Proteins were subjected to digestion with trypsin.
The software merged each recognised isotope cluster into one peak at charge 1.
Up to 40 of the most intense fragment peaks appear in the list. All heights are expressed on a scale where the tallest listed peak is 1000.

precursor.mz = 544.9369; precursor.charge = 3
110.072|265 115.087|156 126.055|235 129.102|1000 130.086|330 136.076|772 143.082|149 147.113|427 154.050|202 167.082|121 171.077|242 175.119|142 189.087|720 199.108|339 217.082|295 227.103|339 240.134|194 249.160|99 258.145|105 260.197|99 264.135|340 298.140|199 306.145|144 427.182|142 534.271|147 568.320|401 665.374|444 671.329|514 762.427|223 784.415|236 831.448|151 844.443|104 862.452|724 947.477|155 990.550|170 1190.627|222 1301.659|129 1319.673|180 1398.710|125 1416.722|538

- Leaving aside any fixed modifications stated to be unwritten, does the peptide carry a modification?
  No modifications to list.

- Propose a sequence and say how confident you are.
  SEPEAEKPTESTSLK [0.99]

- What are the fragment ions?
  147.113 = y1; 260.197 = y2; 862.452 = y8; 990.550 = y9; 1190.627 = y11; 1319.673 = y12; 1416.722 = y13; 217.082 = b2; 129.102 = y1-H2O; 130.086 = y1-NH3; 844.443 = y8-H2O; 1301.659 = y12-H2O; 1398.710 = y13-H2O; 189.087 = a2; 298.140 = PEA internal; 427.182 = EPEA internal

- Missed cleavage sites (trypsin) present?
  It has none.

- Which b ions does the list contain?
  b2.

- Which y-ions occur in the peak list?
  y1, y2, y8, y9, y11, y12 and y13.

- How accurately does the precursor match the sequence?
  Theoretical m/z 544.9369; mass error -0.1 ppm.